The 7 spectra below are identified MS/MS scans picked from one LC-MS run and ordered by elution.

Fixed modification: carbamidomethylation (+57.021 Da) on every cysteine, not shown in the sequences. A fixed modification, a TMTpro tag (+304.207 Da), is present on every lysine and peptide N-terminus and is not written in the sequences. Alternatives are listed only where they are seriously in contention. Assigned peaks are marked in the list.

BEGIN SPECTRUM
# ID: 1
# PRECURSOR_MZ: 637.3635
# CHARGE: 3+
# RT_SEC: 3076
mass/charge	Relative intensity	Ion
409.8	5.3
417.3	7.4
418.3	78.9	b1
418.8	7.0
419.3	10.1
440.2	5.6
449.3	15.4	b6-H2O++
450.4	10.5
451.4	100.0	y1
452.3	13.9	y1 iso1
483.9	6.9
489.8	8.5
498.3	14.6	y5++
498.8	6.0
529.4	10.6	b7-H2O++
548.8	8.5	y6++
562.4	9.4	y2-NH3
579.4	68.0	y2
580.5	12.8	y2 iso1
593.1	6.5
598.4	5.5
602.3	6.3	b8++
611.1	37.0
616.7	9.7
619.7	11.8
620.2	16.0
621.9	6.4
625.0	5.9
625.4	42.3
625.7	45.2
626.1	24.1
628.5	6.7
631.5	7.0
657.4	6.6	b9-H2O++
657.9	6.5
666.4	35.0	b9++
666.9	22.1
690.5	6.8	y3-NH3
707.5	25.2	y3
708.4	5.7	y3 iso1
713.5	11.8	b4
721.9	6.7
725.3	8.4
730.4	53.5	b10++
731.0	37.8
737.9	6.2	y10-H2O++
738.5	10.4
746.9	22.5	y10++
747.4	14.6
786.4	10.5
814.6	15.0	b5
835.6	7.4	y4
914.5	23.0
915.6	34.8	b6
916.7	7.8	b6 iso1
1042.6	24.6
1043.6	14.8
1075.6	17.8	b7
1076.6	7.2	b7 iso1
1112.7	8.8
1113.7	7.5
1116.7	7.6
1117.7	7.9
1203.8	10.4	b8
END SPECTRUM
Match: LPPTTTCQQQK - 0.99

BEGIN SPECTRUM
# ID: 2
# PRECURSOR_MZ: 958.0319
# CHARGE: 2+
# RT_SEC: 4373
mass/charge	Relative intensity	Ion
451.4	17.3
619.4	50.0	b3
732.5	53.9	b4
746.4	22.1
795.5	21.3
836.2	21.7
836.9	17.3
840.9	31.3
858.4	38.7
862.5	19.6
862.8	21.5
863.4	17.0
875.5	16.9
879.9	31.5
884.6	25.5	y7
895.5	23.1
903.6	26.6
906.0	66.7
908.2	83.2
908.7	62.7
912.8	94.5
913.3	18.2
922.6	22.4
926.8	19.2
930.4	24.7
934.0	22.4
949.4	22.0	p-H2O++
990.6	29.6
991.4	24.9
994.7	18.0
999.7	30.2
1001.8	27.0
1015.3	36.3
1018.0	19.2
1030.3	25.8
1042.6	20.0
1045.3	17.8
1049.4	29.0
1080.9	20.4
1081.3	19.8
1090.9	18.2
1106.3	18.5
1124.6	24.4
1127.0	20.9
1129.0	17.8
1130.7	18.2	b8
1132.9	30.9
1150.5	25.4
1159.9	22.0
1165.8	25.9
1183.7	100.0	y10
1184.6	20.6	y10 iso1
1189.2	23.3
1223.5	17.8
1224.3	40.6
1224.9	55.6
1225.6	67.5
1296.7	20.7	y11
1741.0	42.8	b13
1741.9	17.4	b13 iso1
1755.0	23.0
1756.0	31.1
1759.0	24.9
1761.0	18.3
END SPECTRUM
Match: SVQLPTTVHNIMDR - 0.90

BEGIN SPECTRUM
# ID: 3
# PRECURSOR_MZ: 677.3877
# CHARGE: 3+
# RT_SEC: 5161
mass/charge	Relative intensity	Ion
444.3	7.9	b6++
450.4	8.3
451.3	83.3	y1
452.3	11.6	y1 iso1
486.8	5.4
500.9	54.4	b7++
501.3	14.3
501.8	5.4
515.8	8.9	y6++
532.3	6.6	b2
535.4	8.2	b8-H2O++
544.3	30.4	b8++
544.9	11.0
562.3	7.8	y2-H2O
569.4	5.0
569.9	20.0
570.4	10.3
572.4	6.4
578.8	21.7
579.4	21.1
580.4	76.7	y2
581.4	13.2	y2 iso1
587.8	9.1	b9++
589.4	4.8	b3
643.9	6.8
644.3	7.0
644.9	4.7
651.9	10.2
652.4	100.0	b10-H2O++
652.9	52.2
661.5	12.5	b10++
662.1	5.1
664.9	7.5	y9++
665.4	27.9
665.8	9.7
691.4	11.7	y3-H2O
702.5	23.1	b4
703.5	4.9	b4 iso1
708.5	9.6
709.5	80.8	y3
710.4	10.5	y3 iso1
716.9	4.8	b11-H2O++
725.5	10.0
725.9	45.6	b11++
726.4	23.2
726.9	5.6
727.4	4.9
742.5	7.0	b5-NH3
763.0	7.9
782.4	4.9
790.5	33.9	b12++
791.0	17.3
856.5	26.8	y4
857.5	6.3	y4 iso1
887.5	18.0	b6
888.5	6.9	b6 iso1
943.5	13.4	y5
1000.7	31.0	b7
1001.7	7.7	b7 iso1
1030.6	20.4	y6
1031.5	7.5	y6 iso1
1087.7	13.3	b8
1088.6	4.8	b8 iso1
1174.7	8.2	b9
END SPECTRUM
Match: NLGIGQISSFEEK - 0.99

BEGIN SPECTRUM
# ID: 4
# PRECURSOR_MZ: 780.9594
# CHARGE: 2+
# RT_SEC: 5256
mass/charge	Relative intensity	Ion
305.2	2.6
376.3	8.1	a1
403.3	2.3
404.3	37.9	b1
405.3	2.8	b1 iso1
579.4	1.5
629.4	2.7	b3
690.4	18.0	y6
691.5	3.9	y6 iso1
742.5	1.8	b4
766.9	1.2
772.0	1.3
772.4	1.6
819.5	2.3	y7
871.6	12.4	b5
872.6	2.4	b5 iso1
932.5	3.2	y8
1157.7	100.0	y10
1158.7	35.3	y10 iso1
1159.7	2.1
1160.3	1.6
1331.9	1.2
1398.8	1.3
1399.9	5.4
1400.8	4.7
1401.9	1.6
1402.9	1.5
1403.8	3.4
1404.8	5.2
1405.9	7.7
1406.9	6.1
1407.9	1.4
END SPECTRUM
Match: VPQLEPAFLSR - 0.90

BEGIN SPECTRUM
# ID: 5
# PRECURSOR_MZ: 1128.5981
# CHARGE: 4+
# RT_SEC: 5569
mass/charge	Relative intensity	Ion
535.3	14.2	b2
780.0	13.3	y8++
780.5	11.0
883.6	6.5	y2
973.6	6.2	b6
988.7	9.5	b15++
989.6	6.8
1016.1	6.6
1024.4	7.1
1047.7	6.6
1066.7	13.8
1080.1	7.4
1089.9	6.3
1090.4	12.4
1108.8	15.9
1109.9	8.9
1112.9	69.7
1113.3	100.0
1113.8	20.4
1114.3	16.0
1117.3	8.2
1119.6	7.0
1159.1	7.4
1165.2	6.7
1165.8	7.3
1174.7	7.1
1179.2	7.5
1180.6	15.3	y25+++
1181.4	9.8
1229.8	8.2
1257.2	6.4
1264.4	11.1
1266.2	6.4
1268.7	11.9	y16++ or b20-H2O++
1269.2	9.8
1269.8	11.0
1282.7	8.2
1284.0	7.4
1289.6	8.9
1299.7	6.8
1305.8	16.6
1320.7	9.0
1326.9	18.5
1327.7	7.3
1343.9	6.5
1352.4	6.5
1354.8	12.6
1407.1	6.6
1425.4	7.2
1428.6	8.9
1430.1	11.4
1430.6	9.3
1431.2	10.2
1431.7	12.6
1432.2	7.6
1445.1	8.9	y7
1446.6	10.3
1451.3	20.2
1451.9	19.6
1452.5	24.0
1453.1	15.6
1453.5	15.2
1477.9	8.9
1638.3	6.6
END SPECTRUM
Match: DDNPNLPPLVRPEVDVM[Oxidation]CTAFHDNEATFLKK - 0.90

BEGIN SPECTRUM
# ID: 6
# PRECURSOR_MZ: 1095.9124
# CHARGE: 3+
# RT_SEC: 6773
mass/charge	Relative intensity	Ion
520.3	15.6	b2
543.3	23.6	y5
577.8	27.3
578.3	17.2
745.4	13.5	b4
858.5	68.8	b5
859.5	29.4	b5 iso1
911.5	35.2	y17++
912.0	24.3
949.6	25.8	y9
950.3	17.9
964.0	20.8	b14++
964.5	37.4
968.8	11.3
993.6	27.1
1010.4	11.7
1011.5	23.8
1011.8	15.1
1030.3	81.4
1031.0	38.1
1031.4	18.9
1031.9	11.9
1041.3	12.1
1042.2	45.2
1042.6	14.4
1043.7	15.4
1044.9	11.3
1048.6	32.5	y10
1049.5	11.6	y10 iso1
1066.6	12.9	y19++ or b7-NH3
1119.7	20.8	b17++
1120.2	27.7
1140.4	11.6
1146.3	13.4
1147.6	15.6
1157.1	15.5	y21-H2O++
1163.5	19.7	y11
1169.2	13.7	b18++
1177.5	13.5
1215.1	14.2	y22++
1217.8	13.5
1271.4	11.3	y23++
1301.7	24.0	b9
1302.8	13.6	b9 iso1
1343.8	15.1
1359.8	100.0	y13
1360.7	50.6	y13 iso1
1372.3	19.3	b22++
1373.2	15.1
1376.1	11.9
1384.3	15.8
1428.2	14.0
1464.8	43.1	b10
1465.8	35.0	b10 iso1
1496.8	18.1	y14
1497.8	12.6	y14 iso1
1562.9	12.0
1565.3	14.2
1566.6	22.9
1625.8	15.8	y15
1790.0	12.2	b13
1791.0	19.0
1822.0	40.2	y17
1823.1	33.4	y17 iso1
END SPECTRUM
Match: QSPQLPQAFYPVEHPVDVSFGDLLAAR - 0.99

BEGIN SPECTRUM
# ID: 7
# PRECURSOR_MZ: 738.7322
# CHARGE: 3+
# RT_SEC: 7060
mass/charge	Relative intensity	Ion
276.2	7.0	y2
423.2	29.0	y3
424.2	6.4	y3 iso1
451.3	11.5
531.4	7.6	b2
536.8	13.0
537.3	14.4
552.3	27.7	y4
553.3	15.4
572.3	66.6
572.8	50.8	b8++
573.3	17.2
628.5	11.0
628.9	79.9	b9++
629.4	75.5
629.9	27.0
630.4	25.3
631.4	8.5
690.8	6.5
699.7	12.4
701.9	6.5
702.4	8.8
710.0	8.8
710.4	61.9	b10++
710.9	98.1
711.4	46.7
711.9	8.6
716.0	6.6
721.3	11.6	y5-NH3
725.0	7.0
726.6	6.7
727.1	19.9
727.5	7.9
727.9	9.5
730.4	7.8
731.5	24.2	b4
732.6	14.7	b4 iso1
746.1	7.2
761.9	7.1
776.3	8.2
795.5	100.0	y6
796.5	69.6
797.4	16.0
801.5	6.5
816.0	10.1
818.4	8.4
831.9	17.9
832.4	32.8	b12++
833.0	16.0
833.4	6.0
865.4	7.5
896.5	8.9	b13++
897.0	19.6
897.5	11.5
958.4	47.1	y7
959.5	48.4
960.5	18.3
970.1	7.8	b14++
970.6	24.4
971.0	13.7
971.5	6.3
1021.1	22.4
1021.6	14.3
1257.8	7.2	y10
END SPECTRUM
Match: IIVTPEDALYGWEFTR - 0.99

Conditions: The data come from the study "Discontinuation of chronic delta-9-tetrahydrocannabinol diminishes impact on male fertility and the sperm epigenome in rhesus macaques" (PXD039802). The sample was prepared from Macaca mulatta. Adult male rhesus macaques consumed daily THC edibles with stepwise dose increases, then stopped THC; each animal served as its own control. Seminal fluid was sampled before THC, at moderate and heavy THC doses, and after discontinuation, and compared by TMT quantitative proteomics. Experimental condition: run type: fraction series; material: seminal fluid; mixed conditions: pre-THC, moderate THC, heavy THC and post-discontinuation samples plus pooled reference. The proteins had been digested by trypsin. Instrument for these spectra: Orbitrap Fusion. The fragment scans are low resolution (about ±0.5 m/z).